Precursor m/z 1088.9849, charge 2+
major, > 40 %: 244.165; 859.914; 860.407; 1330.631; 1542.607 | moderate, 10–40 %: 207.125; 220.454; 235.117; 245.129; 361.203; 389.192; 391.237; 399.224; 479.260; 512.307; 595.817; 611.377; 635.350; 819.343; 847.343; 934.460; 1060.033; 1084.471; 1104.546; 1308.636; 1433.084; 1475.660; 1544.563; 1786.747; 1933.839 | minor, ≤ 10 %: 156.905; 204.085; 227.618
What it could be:
* C(pyrocam)LSDPGPHPEPGEGEPFFPK (speculative, 35%)
Fragment annotation: int(PH-CO) at 207.13, int(PH) at 235.12, y2 at 244.17, int(PF) at 245.13, int(PGPH) at 389.19, y3 at 391.24, y5 at 635.35, a8 at 819.34, b8 at 847.34, y16^2+ at 859.91, y10 at 1104.55, y12 at 1330.63, b15 at 1542.61, b17 at 1786.75, b18 at 1933.84

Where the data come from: The biological material was derived from Homo sapiens. Sample details: material: retinal pigment epithelium, organelle-enriched fraction; clinical group: no AMD (Minnesota Grading System stage 1). The peptides come from proteins digested with trypsin. Mass spectrometer: Orbitrap Fusion Lumos.